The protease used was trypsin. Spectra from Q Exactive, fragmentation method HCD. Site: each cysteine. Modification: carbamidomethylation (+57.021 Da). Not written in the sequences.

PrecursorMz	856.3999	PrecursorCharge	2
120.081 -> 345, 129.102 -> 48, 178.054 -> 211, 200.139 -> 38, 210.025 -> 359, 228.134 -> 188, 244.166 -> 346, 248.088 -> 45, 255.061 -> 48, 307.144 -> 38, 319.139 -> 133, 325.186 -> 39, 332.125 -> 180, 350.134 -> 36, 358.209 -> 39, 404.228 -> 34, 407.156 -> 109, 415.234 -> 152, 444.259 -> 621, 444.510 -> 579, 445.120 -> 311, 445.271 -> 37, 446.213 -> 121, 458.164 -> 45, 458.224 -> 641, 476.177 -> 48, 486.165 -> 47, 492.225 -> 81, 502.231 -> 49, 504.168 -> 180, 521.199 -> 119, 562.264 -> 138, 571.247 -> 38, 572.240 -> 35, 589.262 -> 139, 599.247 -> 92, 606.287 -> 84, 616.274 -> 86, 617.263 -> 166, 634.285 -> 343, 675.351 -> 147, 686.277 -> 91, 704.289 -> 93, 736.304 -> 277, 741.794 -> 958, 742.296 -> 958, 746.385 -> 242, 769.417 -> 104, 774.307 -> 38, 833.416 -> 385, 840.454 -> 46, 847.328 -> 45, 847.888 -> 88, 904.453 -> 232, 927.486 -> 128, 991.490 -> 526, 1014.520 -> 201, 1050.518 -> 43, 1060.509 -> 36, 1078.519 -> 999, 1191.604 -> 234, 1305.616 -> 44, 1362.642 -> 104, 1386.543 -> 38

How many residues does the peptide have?
17 amino acid residues.

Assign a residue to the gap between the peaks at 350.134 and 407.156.
Gap of 57.022 observed, consistent with residue mass 57.021 for glycine (G).

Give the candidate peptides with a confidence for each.
DSFGNLSSASAIM(+15.99)GNPK - 0.99

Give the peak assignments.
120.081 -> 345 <imm(F)>, 129.102 -> 48 <y1-H2O>, 178.054 -> 211 <unknown>, 200.139 -> 38 <int. NL-CO>, 210.025 -> 359 <unknown>, 228.134 -> 188 <int. NL>, 244.166 -> 346 <y2>, 248.088 -> 45 <unknown>, 255.061 -> 48 <unknown>, 307.144 -> 38 <unknown>, 319.139 -> 133 <int. FGN>, 325.186 -> 39 <unknown>, 332.125 -> 180 <b3-H2O>, 350.134 -> 36 <b3>, 358.209 -> 39 <y3>, 404.228 -> 34 <unknown>, 407.156 -> 109 <b4>, 415.234 -> 152 <y4>, 444.259 -> 621 <unknown>, 444.510 -> 579 <unknown>, 445.120 -> 311 <unknown>, 445.271 -> 37 <unknown>, 446.213 -> 121 <unknown>, 458.164 -> 45 <unknown>, 458.224 -> 641 <unknown>, 476.177 -> 48 <unknown>, 486.165 -> 47 <unknown>, 492.225 -> 81 <unknown>, 502.231 -> 49 <unknown>, 504.168 -> 180 <b5-NH3>, 521.199 -> 119 <b5>, 562.264 -> 138 <y5>, 571.247 -> 38 <unknown>, 572.240 -> 35 <unknown>, 589.262 -> 139 <unknown>, 599.247 -> 92 <unknown>, 606.287 -> 84 <a6>, 616.274 -> 86 <b6-H2O>, 617.263 -> 166 <b6-NH3>, 634.285 -> 343 <b6>, 675.351 -> 147 <y6>, 686.277 -> 91 <unknown>, 704.289 -> 93 <b7-NH3>, 736.304 -> 277 <unknown>, 741.794 -> 958 <unknown>, 742.296 -> 958 <unknown>, 746.385 -> 242 <y7>, 769.417 -> 104 <y8-CH4SO>, 774.307 -> 38 <unknown>, 833.416 -> 385 <y8>, 840.454 -> 46 <y9-CH4SO>, 847.328 -> 45 <unknown>, 847.888 -> 88 <prec-NH3^2>, 904.453 -> 232 <y9>, 927.486 -> 128 <y10-CH4SO>, 991.490 -> 526 <y10>, 1014.520 -> 201 <y11-CH4SO>, 1050.518 -> 43 <unknown>, 1060.509 -> 36 <y11-H2O>, 1078.519 -> 999 <y11>, 1191.604 -> 234 <y12>, 1305.616 -> 44 <unknown>, 1362.642 -> 104 <unknown>, 1386.543 -> 38 <unknown>

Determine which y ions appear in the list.
y2, y3, y4, y5, y6, y7, y8, y9, y10, y11 and y12.

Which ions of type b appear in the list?
b3, b4, b5 and b6.

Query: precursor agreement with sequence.
Error -1.8 ppm vs. calculated m/z 856.4014.

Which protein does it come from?
Hemoglobin subunit gamma-2 (HBG2, P69892), residues 44 to 60; the same sequence is also encoded elsewhere (other genes: 1).